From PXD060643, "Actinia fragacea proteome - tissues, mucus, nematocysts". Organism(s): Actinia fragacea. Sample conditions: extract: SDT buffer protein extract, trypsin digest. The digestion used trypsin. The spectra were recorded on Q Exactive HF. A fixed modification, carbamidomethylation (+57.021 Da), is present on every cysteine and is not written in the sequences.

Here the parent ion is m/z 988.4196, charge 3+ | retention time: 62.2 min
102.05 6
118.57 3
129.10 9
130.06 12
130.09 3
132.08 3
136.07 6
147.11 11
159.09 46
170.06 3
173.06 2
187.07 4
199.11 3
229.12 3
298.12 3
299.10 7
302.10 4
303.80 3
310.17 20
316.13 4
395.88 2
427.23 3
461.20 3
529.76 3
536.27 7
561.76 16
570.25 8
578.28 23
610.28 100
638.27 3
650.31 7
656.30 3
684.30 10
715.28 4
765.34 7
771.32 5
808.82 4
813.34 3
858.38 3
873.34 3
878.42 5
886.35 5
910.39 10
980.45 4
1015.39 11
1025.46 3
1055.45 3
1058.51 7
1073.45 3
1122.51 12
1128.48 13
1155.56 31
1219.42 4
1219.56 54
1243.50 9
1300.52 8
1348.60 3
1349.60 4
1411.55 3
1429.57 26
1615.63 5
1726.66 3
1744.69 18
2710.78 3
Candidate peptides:
  KPEDWDDEIDGEWEPPM(+15.99)IDNPEYK (confidence 99%)
Modifications: oxidation on M17; Precursor error: -4.1 ppm; Backbone bonds with an ion: 18 of 23; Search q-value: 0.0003; Protein match: Calreticulin (LOC116307343, A0A6P8J0L6); Measured neutral mass: 2962.237 Da; Residues whose order the peaks leave open: K1-W5, P21-E22
Matched peaks:
ion	m/z
E immonium	102.05
y1-H2O	129.10
y1-NH3	130.09
Y immonium	136.07
y1	147.11
W immonium	159.09
internal-DG	173.06
internal-GE	187.07
internal-ID	229.12
internal-EW-H2O	298.12
internal-DGE	302.10
y2	310.17
internal-EW	316.13
y9-CH4SO++	529.76
y4	536.27
y9++	561.76
internal-PPM(+15.99)ID	570.25
y10-CH4SO++	578.28
y10++	610.28
y5	650.31
b5	656.30
internal-PPM(+15.99)IDN	684.30
b12++	715.28
y6	765.34
b6	771.32
y7	878.42
b7	886.35
b8	1015.39
y8	1025.46
y9-CH4SO	1058.51
y9	1122.51
b9	1128.48
y10-CH4SO	1155.56
y10	1219.56
b10	1243.50
b11	1300.52
y11	1348.60
y11 iso1	1349.60
b12-H2O	1411.55
b12	1429.57
b13	1615.63
b14-H2O	1726.66
b14	1744.69